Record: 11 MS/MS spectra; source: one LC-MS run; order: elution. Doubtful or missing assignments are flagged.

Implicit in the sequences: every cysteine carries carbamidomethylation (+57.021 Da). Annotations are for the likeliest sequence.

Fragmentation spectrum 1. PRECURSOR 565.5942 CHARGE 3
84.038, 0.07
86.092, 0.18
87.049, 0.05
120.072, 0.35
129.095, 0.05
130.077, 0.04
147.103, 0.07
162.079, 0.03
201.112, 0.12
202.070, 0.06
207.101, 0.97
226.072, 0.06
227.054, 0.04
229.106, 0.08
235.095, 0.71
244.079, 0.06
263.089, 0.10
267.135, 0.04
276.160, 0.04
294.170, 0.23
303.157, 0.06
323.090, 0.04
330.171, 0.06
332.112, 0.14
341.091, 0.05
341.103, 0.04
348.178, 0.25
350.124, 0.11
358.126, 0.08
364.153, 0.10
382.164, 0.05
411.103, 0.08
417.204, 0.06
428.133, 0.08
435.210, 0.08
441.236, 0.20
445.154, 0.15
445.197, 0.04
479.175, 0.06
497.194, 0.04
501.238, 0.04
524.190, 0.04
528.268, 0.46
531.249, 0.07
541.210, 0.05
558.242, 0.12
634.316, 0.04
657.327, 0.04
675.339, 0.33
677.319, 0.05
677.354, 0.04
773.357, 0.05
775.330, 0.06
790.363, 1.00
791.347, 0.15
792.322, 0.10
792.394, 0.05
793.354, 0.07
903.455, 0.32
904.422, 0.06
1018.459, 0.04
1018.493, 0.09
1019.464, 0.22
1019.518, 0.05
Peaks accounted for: 86.092 (imm(L/I)); 147.103 (y1); 207.101 (a2); 235.095 (b2); 276.160 (y2-H2O); 294.170 (y2); 330.171 (b3-H2O); 332.112 (int(DFS-H2O)); 348.178 (b3); 350.124 (int(DFS)); 358.126 (int(NQD)); 364.153 (int(FSF-H2O)); 382.164 (int(FSF)); 417.204 (b4-H2O); 435.210 (b4); 441.236 (y3); 445.154 (int(SNQD)); 497.194 (int(DFSF)); 501.238 (y8-NH3(2+)); 528.268 (y4); 531.249 (b5-H2O); 657.327 (y5-H2O); 675.339 (y5); 677.319 (b6); 773.357 (y6-NH3); 775.330 (b7-NH3); 790.363 (y6); 792.322 (b7); 903.455 (y7); 1018.493 (y8)
Call: SFLSNQDLDFSFFK [almost certain]
Precursor error: -22.4 ppm | Bond coverage: 11 of 13 | Precursor neutral mass: 1693.761 Da

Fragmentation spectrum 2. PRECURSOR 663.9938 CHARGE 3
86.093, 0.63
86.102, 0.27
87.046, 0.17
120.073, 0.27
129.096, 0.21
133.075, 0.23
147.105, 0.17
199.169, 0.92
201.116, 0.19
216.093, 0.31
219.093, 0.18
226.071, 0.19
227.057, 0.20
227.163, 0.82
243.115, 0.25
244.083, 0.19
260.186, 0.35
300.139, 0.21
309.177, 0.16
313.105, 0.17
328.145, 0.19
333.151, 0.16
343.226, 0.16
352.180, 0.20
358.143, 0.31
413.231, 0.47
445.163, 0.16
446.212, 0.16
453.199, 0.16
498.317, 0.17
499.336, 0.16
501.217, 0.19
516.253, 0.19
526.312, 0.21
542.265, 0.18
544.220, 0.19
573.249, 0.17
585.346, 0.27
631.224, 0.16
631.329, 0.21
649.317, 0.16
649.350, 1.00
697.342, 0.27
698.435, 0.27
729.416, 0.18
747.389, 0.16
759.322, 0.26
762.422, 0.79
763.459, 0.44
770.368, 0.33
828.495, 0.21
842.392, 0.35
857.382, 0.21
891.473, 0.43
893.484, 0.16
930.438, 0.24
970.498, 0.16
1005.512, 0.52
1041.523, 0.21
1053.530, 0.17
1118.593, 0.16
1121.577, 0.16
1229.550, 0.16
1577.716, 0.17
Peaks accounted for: 86.093 (imm(L/I)); 129.096 (y1-H2O); 147.105 (y1); 199.169 (a2); 227.163 (b2); 260.186 (y2); 413.231 (b4); 445.163 (int(DSQN)); 498.317 (a5); 526.312 (b5); 585.346 (y5-CH4SO); 631.329 (y5-H2O); 649.350 (y5); 698.435 (y6-CH4SO); 762.422 (y6); 770.368 (b7); 857.382 (b8); 891.473 (y7); 930.438 (y16-NH3(2+)); 1005.512 (y8); 1577.716 (y13)
Call: ILADIEDSQNEIEM(ox)LLK [highly likely]
Precursor error: -19.1 ppm | Bond coverage: 11 of 16 | Precursor neutral mass: 1988.960 Da

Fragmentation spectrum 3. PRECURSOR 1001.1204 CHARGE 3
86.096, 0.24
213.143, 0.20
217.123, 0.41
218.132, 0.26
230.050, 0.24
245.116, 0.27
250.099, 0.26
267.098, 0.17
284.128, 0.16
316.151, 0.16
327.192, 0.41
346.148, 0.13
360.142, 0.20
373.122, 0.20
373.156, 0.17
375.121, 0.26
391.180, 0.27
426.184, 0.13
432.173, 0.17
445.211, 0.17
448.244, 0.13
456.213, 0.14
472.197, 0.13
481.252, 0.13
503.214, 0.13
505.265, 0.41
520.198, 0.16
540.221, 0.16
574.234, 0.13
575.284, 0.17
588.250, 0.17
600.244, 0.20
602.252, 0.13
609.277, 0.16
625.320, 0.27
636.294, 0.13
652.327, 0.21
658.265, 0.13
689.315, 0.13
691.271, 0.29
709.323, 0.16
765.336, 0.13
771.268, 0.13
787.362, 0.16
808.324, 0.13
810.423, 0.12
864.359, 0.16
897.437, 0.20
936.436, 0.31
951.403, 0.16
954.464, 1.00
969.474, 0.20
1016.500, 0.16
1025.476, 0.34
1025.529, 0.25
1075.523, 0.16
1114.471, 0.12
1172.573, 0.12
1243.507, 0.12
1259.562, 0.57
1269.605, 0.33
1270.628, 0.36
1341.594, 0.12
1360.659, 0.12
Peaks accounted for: 86.096 (imm(L/I)); 327.192 (b3); 448.244 (y4); 472.197 (int(ENEV)); 505.265 (y5); 520.198 (int(FENE)); 636.294 (b5-NH3); 652.327 (y6); 810.423 (y8); 897.437 (y9); 936.436 (y18(2+)); 954.464 (y10); 1016.500 (b8); 1025.529 (y11); 1172.573 (y12); 1259.562 (b10); 1269.605 (y13); 1270.628 (y13+i); 1341.594 (b11-NH3)
Call: VLNYYSFENEVVCDPFAGSGTFGMVAK [almost certain]
Precursor error: -9.3 ppm | Bond coverage: 13 of 26 | Precursor neutral mass: 3000.339 Da

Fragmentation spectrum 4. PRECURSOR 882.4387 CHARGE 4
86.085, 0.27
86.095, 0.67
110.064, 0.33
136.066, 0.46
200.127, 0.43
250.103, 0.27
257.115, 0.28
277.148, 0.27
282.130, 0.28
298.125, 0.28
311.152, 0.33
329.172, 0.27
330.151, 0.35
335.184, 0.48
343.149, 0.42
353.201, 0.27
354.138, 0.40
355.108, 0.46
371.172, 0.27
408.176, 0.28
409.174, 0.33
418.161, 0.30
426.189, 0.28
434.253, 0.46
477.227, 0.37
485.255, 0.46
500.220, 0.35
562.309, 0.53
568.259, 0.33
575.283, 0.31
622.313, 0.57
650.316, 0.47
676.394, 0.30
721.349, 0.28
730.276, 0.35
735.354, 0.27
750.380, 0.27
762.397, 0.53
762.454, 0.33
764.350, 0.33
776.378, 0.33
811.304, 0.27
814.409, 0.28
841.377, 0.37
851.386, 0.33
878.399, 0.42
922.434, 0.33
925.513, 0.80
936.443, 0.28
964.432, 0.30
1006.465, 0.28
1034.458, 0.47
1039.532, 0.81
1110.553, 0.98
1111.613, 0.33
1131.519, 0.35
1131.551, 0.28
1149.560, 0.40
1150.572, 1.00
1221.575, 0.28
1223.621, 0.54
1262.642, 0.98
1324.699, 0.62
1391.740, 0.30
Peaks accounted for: 86.095 (imm(L/I)); 329.172 (int(NLT)); 335.184 (y3); 426.189 (b8(2+)); 434.253 (y4); 562.309 (y5); 575.283 (b11(2+)); 622.313 (a6); 650.316 (b6); 762.454 (y7); 764.350 (b7); 851.386 (b8); 922.434 (b17-NH3(2+)); 925.513 (y8); 964.432 (b9); 1039.532 (y9); 1110.553 (y10); 1131.551 (b11-H2O); 1149.560 (b11); 1223.621 (y11); 1262.642 (b12); 1324.699 (y12)
Call: GVENIHNSINALQQDVQDNLTIANYSLQVSTK [highly likely]
Precursor error: -12.5 ppm | Bond coverage: 15 of 31 | Precursor neutral mass: 3525.726 Da

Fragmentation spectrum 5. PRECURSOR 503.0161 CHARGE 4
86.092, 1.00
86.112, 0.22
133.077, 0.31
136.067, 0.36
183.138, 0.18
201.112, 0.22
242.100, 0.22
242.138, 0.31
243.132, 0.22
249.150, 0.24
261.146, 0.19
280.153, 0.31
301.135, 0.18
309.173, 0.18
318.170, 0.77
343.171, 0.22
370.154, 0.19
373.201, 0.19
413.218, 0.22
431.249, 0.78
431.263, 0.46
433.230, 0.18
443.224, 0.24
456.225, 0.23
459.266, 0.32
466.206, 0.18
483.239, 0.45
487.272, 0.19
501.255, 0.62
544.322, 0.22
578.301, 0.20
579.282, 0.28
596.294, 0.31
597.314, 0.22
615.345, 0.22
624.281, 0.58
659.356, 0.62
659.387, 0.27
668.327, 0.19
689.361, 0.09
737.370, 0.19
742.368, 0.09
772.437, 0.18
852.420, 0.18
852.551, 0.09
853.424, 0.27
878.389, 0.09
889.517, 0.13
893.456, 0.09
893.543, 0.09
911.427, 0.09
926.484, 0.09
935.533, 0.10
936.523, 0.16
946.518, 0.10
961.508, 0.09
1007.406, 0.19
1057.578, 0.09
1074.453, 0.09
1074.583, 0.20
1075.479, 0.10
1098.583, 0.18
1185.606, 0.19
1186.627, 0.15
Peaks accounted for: 261.146 (y2); 318.170 (y3); 373.201 (int(TSAI)); 413.218 (b4-NH3); 431.263 (y4); 459.266 (y8-H2O(2+)); 483.239 (b5-H2O); 501.255 (b5); 597.314 (b6-NH3); 659.387 (y6); 689.361 (y12-H2O(2+)); 772.437 (y7); 893.543 (b9-H2O); 935.533 (y8); 1057.578 (b10-NH3); 1074.583 (b10); 1098.583 (y9); 1185.606 (y10); 1186.627 (y10+i)
Call: LQTSAIPLSYYLDILGNK [almost certain]
Precursor error: -26.2 ppm | Bond coverage: 9 of 17 | Precursor neutral mass: 2008.035 Da

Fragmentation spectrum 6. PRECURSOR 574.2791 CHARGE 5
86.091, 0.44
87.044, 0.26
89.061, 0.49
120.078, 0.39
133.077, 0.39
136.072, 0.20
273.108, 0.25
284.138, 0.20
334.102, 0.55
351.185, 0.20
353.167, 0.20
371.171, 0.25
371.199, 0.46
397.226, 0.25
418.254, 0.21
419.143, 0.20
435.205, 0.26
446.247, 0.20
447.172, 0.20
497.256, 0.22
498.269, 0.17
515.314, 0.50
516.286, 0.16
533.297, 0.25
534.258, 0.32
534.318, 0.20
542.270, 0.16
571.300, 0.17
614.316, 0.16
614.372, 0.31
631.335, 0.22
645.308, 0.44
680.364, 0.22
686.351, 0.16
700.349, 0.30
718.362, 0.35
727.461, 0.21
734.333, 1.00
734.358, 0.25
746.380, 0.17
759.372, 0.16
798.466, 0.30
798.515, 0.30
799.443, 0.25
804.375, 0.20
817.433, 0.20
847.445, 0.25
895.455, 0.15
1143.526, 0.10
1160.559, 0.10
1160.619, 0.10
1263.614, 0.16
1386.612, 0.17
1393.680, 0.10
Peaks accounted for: 120.078 (imm(F)); 334.102 (int(SMD)); 397.226 (b4); 446.247 (y4); 631.335 (b6); 700.349 (b7-H2O); 718.362 (b7); 734.358 (y7); 746.380 (y14(2+)); 799.443 (b8-H2O); 817.433 (b8); 847.445 (y8); 1143.526 (y11-NH3); 1160.559 (y11); 1263.614 (b12)
Call: LPSVSFSVISMDLPFSQGQICGAEGIK [highly likely]
Precursor error: -22.8 ppm | Bond coverage: 10 of 26 | Precursor neutral mass: 2866.359 Da

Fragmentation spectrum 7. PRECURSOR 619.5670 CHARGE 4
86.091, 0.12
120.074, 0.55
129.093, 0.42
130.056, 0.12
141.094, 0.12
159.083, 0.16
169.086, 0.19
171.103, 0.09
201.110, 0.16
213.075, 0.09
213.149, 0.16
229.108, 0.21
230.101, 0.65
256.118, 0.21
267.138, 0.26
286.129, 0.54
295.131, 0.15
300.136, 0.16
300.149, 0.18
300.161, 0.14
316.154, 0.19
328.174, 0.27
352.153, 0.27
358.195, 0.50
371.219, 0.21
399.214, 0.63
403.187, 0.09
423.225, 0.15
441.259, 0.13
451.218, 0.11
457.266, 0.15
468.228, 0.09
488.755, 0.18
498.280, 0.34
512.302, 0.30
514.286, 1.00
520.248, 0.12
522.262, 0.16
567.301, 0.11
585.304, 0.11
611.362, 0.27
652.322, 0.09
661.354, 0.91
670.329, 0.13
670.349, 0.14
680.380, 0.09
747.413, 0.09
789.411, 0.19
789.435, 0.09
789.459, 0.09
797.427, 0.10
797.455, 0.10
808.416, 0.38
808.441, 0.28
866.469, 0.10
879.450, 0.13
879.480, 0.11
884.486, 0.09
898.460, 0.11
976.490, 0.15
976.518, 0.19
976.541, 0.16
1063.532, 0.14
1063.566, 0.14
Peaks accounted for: 358.195 (y6-NH3(2+)); 652.322 (b6-H2O); 670.349 (b6); 789.435 (y7); 884.486 (y8-H2O); 898.460 (b8)
Call: ERLPSSIDFNDLVSIGTEELIK [about even]
Precursor neutral mass: 2474.239 Da

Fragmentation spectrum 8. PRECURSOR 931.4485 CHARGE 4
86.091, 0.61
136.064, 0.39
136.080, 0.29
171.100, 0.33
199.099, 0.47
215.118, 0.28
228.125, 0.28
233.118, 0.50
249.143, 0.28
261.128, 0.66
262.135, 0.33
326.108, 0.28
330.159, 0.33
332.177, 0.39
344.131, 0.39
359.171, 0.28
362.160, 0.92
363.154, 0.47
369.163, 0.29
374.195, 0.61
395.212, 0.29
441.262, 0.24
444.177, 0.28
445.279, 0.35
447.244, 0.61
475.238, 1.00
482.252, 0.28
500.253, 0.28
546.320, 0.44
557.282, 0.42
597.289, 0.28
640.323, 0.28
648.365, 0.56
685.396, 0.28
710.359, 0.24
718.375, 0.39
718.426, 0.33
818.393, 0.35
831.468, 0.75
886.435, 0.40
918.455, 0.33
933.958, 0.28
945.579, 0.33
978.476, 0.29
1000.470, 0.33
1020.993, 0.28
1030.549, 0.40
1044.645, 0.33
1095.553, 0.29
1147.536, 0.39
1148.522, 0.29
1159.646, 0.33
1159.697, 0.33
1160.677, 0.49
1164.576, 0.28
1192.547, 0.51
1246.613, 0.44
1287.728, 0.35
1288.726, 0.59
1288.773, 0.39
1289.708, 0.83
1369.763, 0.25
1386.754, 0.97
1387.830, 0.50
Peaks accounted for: 262.135 (y2); 482.252 (b5-H2O); 597.289 (b6-NH3); 710.359 (b7-NH3); 933.958 (y16(2+)); 1000.470 (y9); 1020.993 (y18(2+)); 1095.553 (b11-H2O); 1147.536 (y10); 1148.522 (y10+i); 1192.547 (y23(2+)); 1246.613 (y11)
Call: GLDTINLSEVALIGGGGDSSPFQTFVFSHSQEAVDK [less likely] / GLDTINLSEVALLGGGGDSSPFQTFVFSHSQEAVDK [less likely]
Mass alone cannot separate the I and L versions.
Precursor neutral mass: 3721.765 Da

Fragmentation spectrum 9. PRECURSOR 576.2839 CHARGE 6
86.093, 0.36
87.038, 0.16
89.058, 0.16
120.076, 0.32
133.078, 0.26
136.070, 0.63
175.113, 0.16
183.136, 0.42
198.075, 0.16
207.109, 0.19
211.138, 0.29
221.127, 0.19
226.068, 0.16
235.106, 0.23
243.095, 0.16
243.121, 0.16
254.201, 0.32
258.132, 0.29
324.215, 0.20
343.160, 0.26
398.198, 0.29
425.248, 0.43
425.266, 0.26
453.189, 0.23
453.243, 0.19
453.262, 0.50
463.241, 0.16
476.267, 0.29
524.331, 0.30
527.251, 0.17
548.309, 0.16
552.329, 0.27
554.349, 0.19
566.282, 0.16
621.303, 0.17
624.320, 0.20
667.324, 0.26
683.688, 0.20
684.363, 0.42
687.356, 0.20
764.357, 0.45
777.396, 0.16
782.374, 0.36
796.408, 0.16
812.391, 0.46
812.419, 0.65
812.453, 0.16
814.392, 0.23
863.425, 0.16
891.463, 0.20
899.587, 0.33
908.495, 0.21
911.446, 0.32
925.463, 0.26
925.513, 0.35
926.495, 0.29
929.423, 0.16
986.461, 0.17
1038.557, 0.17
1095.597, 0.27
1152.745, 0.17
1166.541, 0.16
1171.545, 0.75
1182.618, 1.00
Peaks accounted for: 175.113 (y1); 343.160 (int(EVN)); 398.198 (y6-NH3(2+)); 425.266 (y3); 453.262 (int(PLLE)); 463.241 (y7(2+)); 524.331 (y4); 527.251 (int(HFLE)); 548.309 (y9(2+)); 552.329 (int(PLLEV)); 566.282 (b5); 667.324 (y5-NH3); 684.363 (y5); 764.357 (b7-H2O); 782.374 (b7); 812.419 (y6); 908.495 (y7-NH3); 911.446 (b8-H2O); 925.513 (y7); 929.423 (b8); 1038.557 (y8); 1095.597 (y9); 1171.545 (b10); 1182.618 (y10)
Call: APHFLESFQNYAPLLEVNEASGLLQCVHLR [highly likely]
Precursor error: -21.7 ppm | Bond coverage: 13 of 29 | Precursor neutral mass: 3451.660 Da

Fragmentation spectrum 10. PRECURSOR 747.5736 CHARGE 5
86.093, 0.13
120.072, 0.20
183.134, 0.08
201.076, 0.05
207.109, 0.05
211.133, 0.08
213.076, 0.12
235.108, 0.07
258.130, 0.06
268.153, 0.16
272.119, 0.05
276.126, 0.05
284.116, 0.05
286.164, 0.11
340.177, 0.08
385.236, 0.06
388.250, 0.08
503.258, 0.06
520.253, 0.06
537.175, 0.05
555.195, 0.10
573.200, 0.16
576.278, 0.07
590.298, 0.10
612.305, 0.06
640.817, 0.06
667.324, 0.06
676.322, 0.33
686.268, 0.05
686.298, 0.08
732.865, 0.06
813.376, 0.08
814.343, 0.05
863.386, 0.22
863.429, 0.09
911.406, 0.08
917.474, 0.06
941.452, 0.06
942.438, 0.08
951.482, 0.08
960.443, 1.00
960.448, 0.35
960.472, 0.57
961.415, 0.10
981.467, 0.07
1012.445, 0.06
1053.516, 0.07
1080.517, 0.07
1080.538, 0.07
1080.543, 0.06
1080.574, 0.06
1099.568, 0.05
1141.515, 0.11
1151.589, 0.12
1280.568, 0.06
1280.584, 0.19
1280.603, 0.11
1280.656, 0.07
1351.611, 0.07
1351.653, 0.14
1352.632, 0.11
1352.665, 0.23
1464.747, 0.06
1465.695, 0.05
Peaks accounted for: 86.093 (imm(L/I)); 268.153 (b3-H2O); 286.164 (b3); 385.236 (b4); 388.250 (y3); 503.258 (y4); 590.298 (y5); 667.324 (y18(3+)); 863.429 (y8); 942.438 (y9-H2O); 951.482 (b9); 960.472 (y9); 1080.543 (b10-H2O); 1099.568 (y20(2+))
Call: VSVVFQSFGFVPIETPHLEYAEALLPDASSDIQK [about even]
Precursor neutral mass: 3732.832 Da

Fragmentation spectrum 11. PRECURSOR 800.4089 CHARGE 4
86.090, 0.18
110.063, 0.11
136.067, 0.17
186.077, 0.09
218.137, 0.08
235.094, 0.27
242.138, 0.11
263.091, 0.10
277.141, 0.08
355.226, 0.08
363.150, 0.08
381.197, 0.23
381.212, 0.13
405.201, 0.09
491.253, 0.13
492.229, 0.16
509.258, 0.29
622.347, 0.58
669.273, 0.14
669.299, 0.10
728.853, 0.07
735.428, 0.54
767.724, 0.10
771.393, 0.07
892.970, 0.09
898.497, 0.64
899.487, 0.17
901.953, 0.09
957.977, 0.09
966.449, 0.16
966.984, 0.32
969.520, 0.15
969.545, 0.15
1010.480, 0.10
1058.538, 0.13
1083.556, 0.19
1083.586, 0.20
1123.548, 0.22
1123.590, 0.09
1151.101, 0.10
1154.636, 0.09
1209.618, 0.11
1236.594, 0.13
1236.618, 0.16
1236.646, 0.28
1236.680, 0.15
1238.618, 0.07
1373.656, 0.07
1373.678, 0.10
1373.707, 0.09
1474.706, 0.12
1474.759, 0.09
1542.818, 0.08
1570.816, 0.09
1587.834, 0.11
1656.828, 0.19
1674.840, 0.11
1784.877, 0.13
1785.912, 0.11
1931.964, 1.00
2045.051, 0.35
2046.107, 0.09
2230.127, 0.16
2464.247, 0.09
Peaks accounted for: 381.212 (y3); 491.253 (y4-H2O); 492.229 (y4-NH3); 509.258 (y4); 622.347 (y5); 669.299 (b5); 728.853 (b12-H2O(2+)); 735.428 (y6); 767.724 (b20(3+)); 892.970 (b15-H2O(2+)); 898.497 (y7); 899.487 (y7+i); 901.953 (b15(2+)); 957.977 (b16-NH3(2+)); 966.449 (b16(2+)); 969.545 (y8); 1010.480 (b8); 1058.538 (b18(2+)); 1083.586 (y9); 1123.548 (b9); 1151.101 (b20(2+)); 1154.636 (y10); 1236.646 (b10); 1373.707 (b11); 1474.759 (b12); 1570.816 (b13-NH3); 1587.834 (b13); 1656.828 (b14-H2O); 1674.840 (b14); 1784.877 (b15-H2O); 1785.912 (b15-NH3); 1931.964 (b16); 2045.051 (b17); 2230.127 (b19); 2464.247 (b21)
Call: DFSYRPPFIIHTLSQELANAYLLQYAK [almost certain]
Precursor error: -15.1 ppm | Bond coverage: 18 of 26 | Precursor neutral mass: 3197.606 Da

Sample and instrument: Sample details: organism: Helicobacter pylori. Digested with trypsin.